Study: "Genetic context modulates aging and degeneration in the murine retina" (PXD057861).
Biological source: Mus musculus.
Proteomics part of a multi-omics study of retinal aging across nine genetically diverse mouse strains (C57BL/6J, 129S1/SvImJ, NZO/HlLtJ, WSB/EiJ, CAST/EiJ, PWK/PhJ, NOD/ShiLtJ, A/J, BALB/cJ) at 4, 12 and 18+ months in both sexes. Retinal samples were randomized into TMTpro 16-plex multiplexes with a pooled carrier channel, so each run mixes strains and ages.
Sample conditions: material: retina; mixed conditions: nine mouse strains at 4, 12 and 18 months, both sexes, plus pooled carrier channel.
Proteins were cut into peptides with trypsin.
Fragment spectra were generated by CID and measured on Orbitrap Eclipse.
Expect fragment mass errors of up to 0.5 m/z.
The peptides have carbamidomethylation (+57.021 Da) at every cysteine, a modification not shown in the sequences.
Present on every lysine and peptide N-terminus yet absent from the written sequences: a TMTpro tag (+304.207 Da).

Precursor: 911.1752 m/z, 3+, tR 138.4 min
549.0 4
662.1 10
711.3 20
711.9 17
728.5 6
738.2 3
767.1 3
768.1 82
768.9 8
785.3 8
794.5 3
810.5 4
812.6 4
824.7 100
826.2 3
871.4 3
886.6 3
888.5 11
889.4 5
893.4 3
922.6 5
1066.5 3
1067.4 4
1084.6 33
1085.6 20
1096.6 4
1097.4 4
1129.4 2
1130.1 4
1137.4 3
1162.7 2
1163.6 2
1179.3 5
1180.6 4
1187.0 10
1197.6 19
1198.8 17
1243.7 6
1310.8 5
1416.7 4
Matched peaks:
mz,ion
549.0,b8++
662.1,b10++
711.3,b11++
768.1,b12++
824.7,b13++
871.4,y9-NH3
888.5,y9
889.4,y9 isotope
922.6,b15++
1066.5,y11-H2O
1084.6,y11
1085.6,y11 isotope
1096.6,b8
1137.4,b19++
1187.0,b20++
1197.6,y12
1310.8,y13
Leading candidate: HIADLAGNPEVILPVPAFNVINGG
P(correct): 90%
PTMs: only the fixed ones; Molecular formula: C119[13C]7H200N30[15N]2O35; Intensity explained: 74%; Bond coverage: 8 of 23; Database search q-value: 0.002; Residues whose order the peaks leave open: H1-N8, P9-E10, P14-V15, P16-N19, I21-G24